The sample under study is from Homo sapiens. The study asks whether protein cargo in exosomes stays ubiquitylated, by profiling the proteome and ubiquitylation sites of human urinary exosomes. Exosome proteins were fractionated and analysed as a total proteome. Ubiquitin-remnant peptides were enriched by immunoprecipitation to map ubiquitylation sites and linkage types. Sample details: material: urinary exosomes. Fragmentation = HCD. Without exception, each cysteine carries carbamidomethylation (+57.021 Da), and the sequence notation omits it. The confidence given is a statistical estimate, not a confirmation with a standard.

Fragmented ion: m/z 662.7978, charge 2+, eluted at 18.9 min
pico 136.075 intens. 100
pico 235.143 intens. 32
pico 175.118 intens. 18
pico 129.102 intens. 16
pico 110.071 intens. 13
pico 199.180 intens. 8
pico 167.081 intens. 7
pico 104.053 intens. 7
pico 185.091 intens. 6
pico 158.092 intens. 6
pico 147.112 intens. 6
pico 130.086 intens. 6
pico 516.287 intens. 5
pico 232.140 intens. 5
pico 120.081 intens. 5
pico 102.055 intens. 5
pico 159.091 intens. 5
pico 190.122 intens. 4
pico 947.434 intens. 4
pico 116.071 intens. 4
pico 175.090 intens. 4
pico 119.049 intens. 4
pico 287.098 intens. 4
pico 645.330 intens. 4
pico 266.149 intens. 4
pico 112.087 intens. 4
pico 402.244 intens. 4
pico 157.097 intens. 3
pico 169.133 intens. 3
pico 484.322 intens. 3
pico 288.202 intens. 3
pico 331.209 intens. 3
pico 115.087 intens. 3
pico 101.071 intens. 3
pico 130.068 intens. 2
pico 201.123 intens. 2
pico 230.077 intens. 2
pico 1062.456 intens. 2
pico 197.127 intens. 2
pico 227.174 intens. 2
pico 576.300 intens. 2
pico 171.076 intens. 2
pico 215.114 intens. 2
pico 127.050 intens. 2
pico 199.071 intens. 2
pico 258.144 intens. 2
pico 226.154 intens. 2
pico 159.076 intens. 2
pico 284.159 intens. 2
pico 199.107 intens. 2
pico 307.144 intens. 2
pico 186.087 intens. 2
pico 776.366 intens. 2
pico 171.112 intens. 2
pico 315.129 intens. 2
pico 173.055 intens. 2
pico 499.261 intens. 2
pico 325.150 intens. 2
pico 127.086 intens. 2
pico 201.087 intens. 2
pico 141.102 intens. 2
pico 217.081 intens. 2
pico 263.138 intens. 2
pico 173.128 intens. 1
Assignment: YVN[Deamidated]GNMENAVGR, confident, 99%
Modifications: deamidation on N3
Chemical formula: C54H85N17O20S
Bond coverage: 9 of 11
Organism: Homo sapiens
Measured neutral mass: 1323.581 Da
Order taken from the database: Y1-V2, G4-N5
Peak annotations:
102.055  imm. E
104.053  imm. M
112.087  imm. R-NH3
129.102  internal VG-CO
136.075  imm. Y
157.097  internal VG
158.092  y_1-NH3
171.112  internal AV
173.055  internal N[Deamidated]G
175.118  y_1
186.087  internal NA
215.114  y_2-NH3
232.140  y_2
235.143  a_2
263.138  b_2
287.098  internal N[Deamidated]GN
315.129  internal ENA
331.209  y_3
402.244  y_4
499.261  y_5-NH3
516.287  y_5
645.330  y_6
776.366  y_7
947.434  y_9
1062.456  y_10